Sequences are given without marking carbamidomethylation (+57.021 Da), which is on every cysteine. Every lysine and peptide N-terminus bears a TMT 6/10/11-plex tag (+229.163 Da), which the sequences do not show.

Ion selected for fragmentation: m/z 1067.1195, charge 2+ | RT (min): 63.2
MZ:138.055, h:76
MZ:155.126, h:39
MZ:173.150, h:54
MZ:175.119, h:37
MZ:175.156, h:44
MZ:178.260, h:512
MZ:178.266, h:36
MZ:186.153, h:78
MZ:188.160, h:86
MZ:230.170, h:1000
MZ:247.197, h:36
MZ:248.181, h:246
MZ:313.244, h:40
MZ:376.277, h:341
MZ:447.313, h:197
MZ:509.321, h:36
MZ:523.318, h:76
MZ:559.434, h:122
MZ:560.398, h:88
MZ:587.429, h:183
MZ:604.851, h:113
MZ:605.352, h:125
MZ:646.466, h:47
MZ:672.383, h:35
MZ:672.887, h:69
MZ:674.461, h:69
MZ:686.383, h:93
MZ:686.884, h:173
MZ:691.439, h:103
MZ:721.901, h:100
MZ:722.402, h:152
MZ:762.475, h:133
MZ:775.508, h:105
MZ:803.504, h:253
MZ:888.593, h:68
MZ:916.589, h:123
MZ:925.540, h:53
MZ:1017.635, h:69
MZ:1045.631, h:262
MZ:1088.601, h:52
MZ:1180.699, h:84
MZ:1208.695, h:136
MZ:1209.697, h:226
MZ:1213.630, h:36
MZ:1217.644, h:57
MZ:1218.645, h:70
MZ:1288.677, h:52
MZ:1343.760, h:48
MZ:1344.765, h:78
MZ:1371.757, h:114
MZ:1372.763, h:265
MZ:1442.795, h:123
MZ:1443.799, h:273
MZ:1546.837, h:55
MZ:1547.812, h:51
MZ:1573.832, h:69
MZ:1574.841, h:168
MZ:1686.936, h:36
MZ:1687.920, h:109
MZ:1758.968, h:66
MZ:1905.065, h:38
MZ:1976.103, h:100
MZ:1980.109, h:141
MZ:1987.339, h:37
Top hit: KSEIEYYAMLAK
Certainty: almost certain
Elemental formula: C90[13C]12H164N17[15N]3O26S | Mass error: +4.0 ppm | Explained intensity: 58% | Cleavages seen: 11 of 11 | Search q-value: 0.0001 | Neutral mass: 2132.224 Da | Stretches of unproven order: none
Labelled peaks:
- 376.277: y1
- 447.313: y2
- 560.398: y3
- 691.439: y4
- 762.475: y5
- 925.540: y6
- 1088.601: y7
- 1217.644: y8
- 587.429: b1
- 674.461: b2
- 803.504: b3
- 916.589: b4
- 1045.631: b5
- 1208.695: b6
- 604.851: b6++
- 1371.757: b7
- 686.383: b7++
- 1442.795: b8
- 721.901: b8++
- 1573.832: b9
- 559.434: a1
- 646.466: a2
- 775.508: a3
- 888.593: a4
- 1017.635: a5
- 1180.699: a6
- 1343.760: a7
- 230.170: cleaved tag
- 605.352: b6++ isotope
- 722.402: b8++ isotope
- 1218.645: y8 isotope
- 1344.765: a7 isotope

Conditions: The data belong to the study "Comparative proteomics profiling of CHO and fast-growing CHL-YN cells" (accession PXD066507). This one is from Cricetulus griseus. Conditions of this sample: tmt channels: CHO-K1-IgG cells, CHL-YN-IgG cells, lung tissue (triplicates); fraction: 24. Digestion protease: trypsin. MS instrument: Orbitrap Fusion Lumos | fragmentation: HCD.